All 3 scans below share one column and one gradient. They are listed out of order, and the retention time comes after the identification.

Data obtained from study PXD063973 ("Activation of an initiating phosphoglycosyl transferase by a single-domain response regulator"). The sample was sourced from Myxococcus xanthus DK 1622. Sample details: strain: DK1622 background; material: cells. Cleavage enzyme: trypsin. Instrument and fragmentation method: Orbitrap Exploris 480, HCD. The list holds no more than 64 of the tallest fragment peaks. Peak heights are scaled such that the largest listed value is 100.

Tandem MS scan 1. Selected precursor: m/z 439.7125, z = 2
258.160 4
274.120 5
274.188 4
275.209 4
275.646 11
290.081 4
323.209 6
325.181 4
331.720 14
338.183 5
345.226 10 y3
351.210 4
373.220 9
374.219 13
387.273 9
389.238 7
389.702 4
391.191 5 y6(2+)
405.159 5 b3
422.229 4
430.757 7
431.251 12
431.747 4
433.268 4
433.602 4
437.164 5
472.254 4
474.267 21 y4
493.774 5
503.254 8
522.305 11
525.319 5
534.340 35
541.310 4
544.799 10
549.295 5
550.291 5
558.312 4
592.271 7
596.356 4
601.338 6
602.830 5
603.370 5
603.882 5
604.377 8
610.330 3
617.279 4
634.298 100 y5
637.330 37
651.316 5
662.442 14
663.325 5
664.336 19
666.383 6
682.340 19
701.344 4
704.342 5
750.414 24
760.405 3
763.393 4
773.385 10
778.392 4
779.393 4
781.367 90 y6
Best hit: PFC[Carbamidomethyl]EVAR [0.90]
Eluted at 13.5 min

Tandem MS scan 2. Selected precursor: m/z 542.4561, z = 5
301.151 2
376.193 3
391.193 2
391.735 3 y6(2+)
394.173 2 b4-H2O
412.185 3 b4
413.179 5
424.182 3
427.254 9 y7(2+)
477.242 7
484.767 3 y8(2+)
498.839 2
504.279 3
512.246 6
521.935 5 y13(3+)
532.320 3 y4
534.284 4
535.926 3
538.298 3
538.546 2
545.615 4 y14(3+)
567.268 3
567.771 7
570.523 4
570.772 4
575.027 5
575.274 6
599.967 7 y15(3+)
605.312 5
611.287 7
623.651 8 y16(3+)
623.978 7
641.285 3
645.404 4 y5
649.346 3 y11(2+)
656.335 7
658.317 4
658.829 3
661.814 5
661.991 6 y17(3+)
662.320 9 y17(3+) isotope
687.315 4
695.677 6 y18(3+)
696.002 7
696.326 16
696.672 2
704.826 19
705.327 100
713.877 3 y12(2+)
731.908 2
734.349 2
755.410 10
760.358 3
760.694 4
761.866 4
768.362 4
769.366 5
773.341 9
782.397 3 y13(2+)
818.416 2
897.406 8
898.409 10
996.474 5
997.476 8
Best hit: EAPNPDTDAYAHESELDAHLQTKR [0.99]
Eluted at 16.9 min

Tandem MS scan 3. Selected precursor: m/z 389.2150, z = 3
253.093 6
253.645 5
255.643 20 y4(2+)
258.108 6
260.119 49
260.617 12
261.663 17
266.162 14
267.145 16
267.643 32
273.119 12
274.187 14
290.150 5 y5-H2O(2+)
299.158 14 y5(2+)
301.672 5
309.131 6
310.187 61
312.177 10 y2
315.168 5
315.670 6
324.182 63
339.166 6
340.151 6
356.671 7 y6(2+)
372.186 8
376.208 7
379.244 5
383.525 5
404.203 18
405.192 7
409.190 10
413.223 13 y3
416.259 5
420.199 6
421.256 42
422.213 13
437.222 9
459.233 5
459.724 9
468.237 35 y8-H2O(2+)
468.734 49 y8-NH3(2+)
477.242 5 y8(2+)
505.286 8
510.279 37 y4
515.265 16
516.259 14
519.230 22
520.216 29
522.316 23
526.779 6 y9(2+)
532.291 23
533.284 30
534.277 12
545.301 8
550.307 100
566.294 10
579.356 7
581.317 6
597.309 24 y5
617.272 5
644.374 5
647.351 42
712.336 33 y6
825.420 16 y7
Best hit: LVQLDSPTHR [0.99]
Eluted at 14.1 min